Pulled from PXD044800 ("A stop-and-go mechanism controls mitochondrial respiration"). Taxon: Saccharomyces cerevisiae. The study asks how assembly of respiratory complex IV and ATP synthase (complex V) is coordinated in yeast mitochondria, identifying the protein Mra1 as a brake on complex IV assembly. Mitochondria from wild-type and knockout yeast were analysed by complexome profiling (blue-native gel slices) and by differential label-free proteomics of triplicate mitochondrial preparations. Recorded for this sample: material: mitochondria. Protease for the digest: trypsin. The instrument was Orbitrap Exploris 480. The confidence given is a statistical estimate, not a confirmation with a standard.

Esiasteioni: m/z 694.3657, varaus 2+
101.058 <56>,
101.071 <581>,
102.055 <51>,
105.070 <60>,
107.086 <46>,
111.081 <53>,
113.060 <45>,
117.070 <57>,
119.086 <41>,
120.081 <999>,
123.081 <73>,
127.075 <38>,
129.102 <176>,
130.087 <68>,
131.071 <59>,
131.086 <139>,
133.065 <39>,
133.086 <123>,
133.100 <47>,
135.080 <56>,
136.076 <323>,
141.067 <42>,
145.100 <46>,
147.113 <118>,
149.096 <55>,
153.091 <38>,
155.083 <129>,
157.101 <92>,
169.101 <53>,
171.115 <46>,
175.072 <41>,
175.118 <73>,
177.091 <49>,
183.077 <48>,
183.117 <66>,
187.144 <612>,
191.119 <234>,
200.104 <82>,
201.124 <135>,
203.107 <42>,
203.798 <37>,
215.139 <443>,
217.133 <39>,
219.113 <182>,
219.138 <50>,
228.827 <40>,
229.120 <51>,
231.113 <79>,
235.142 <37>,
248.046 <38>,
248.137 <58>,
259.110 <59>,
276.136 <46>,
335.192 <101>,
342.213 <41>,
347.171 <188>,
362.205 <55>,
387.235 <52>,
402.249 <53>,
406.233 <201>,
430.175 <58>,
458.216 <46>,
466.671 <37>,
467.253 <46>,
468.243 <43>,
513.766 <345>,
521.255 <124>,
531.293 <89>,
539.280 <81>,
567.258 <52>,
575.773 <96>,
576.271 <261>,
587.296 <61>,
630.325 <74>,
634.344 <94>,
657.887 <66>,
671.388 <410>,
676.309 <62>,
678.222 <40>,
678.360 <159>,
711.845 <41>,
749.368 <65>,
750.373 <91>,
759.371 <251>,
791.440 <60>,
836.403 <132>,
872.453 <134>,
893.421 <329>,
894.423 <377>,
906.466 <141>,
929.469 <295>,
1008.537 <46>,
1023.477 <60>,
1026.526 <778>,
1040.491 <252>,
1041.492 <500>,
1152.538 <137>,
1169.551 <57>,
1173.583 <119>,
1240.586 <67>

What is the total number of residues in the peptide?
Residues: 13.

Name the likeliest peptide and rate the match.
* TLFPGLGYAASYK (prob. 0.99)

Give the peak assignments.
120.081 is imm(F), 129.102 is y1-H2O, 130.087 is y1-NH3, 136.076 is imm(Y), 147.113 is y1, 187.144 is a2, 215.139 is b2, 362.205 is b3, 468.243 is y4, 513.766 is y10²⁺, 539.280 is y5, 587.296 is y11²⁺, 759.371 is y7, 872.453 is y8, 929.469 is y9, 1026.526 is y10, 1173.583 is y11

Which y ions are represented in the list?
y1, y4, y5, y7, y8, y9, y10 and y11.

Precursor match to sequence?
The calculated value is m/z 694.3665, and the resulting error is -1.1 ppm.